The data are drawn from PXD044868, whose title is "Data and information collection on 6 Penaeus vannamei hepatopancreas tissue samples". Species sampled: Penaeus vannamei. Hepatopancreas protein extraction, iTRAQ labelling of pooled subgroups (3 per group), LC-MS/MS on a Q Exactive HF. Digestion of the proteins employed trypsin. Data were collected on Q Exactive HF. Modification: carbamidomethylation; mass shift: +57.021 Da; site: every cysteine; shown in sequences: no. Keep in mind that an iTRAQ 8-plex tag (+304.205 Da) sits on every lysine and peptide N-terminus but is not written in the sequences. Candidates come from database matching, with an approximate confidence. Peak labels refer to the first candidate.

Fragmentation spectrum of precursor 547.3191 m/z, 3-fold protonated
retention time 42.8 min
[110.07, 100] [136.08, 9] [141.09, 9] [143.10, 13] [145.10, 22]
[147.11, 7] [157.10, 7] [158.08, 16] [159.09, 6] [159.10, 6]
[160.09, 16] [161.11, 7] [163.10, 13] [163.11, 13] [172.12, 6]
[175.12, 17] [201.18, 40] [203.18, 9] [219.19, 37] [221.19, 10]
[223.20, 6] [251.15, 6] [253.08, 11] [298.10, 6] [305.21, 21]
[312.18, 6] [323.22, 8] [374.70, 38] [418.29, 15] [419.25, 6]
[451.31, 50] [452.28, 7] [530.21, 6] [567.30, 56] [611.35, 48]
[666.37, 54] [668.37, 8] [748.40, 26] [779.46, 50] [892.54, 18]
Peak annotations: immonium H (110.07), internal-IH (251.15), internal-HC (298.10), intact tag (305.21), y3++ (374.70), y1 (451.31), b1 (452.28), b2 (567.30), y2 (611.35), b3 (666.37), y3 (748.40), b4 (779.46), b5 (892.54)
Proposed sequence: FDVLIHCK, probability 50%; else FDVLLHCK, probability 50%
Leucine and isoleucine cannot be told apart here.